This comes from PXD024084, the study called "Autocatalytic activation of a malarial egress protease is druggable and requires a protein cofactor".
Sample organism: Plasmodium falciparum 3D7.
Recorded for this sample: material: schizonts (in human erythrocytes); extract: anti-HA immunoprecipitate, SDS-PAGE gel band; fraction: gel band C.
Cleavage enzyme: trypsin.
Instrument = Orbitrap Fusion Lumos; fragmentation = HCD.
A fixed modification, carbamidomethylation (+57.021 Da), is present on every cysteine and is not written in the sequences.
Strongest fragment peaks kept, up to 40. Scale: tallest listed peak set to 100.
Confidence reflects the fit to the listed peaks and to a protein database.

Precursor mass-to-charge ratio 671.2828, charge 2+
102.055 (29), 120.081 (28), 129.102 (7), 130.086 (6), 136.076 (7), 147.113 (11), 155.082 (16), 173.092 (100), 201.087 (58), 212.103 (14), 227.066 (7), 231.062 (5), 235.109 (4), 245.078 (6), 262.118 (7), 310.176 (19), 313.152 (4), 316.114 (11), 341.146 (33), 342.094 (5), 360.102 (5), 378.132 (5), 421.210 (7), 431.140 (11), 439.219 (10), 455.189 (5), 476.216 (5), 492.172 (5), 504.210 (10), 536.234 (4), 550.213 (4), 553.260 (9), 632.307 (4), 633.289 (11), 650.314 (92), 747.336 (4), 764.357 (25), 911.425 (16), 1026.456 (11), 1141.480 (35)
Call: AQ(deam)DDFNPNEYK
Estimated confidence: near certain, 98%
Other possibilities: none in contention
Modified residues: deamidation on Q2
Theoretical neutral mass: 1340.5521 Da
Bond coverage: 9 of 10
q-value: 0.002
Precursor neutral mass: 1340.551 Da
Stretches of unproven order: A1-Q2
Fragment matches: 102.055 [imm E] | 120.081 [imm F] | 129.102 [y1-H2O] | 130.086 [y1-NH3] | 136.076 [imm Y] | 147.113 [y1] | 173.092 [a2] | 201.087 [b2] | 212.103 [NP internal] | 231.062 [DD internal] | 245.078 [Q(deam)D internal] | 262.118 [FN internal] | 310.176 [y2] | 316.114 [b3] | 341.146 [PNE internal] | 360.102 [Q(deam)DD internal] | 378.132 [DDF internal] | 421.210 [y3-H2O] | 431.140 [b4] | 439.219 [y3] | 455.189 [NPNE internal] | 492.172 [DDFN internal] | 504.210 [PNEY internal] | 536.234 [y4-NH3] | 553.260 [y4] | 632.307 [y5-H2O] | 633.289 [y5-NH3] | 650.314 [y5] | 747.336 [y6-NH3] | 764.357 [y6] | 911.425 [y7] | 1026.456 [y8] | 1141.480 [y9]